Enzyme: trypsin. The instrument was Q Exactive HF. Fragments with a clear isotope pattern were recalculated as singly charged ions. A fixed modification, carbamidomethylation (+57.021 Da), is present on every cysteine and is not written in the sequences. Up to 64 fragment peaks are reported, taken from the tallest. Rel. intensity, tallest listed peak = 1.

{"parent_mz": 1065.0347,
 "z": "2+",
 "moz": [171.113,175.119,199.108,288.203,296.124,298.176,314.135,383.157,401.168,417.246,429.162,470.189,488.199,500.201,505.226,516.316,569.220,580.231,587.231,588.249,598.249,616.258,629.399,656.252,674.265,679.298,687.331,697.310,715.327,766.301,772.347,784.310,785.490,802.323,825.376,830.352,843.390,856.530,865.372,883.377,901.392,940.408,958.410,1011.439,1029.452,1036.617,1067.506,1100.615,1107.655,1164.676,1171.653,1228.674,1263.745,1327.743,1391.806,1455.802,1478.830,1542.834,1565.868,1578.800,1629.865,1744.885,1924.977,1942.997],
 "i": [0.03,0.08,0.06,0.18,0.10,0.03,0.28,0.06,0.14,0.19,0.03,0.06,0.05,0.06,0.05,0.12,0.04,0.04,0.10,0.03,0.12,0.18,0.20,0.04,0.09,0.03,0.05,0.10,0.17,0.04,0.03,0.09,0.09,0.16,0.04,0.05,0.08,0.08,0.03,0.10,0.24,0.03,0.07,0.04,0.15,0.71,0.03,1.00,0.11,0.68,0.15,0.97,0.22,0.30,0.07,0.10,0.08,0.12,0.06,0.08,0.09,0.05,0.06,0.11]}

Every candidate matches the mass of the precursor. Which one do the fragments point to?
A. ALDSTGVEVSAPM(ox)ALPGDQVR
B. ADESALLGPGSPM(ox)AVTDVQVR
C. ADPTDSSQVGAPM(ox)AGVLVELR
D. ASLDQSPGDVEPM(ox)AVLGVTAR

Option C: ADPTDSSQVGAPM(ox)AGVLVELR. Matched b and y fragment ions: 1 for A, 2 for B, 23 for C and 1 for D.

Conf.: 0.99
Ion assignments:
internal PT-CO: 171.113
y1: 175.119
internal PT: 199.108
y2: 288.203
internal DPT-H2O: 296.124
internal DPT: 314.135
internal PTDS: 401.168
y3: 417.246
internal DPTD: 429.162
internal PTDSS: 488.199
b5: 500.201
y4: 516.316
b6-H2O: 569.220
b6: 587.231
internal PTDSSQ: 616.258
y5: 629.399
b7-H2O: 656.252
b7: 674.265
b8-H2O: 784.310
y7: 785.490
b8: 802.323
y8: 856.530
b9-H2O: 883.377
b9: 901.392
b10-H2O: 940.408
b10: 958.410
b11-H2O: 1011.439
b11: 1029.452
y10-CH4SO: 1036.617
y10: 1100.615
y11-CH4SO: 1107.655
y12-CH4SO: 1164.676
y11: 1171.653
y12: 1228.674
y13-CH4SO: 1263.745
y13: 1327.743
y14-CH4SO: 1391.806
y14: 1455.802
y15-CH4SO: 1478.830
y15: 1542.834
y16-CH4SO: 1565.868
y16: 1629.865
y17: 1744.885
y19-H2O: 1924.977
y19: 1942.997